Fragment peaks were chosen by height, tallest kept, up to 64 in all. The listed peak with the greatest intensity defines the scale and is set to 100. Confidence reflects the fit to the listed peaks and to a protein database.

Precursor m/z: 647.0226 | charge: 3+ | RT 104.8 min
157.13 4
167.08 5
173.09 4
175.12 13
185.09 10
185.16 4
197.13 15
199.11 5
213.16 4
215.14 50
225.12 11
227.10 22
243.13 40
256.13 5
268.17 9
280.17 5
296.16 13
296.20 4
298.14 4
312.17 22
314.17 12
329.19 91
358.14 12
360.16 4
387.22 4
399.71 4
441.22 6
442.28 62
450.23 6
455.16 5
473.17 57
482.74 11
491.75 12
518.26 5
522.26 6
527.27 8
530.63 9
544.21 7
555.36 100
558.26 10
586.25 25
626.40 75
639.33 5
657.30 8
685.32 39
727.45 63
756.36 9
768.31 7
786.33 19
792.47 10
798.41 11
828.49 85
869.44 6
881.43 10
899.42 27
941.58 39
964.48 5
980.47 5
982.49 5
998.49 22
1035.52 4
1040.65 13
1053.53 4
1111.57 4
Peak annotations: [(175.12, "y_1"), (329.19, "y_3"), (442.28, "y_4"), (555.36, "y_5"), (626.40, "y_6"), (727.45, "y_7"), (828.49, "y_8"), (941.58, "y_9"), (1040.65, "y_10"), (243.13, "b_2"), (314.17, "b_3"), (786.33, "b_7"), (899.42, "b_8"), (998.49, "b_9"), (1111.57, "b_10"), (312.17, "y_3-NH3"), (225.12, "b_2-H2O"), (296.16, "b_3-H2O"), (522.26, "b_5-H2O"), (980.47, "b_9-H2O"), (215.14, "a_2"), (173.09, "internal TA"), (185.16, "internal IV-CO"), (199.11, "internal PE-CO"), (213.16, "internal IV"), (227.10, "internal PE"), (268.17, "internal IPG"), (298.14, "internal APE"), (358.14, "internal PEM"), (360.16, "internal MDI"), (387.22, "internal ITTA"), (473.17, "internal PEMD"), (586.25, "internal PEMDI"), (685.32, "internal PEMDIV")]
Leading candidate: ELAPEMDIVITTALIPGR
Chance of being right: 99%
Close rivals: n/a
Modifications: none; Molecular formula: C86H147N21O27S; Calculated monoisotopic mass: 1938.0496 Da; Cleavages seen: 12 of 17; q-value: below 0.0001

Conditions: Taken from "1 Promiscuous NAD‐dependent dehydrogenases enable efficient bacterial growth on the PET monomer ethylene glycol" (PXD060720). The sample was sourced from Paracoccus denitrificans SD1. Cleaved with trypsin. These are HCD spectra acquired on Orbitrap Exploris 480.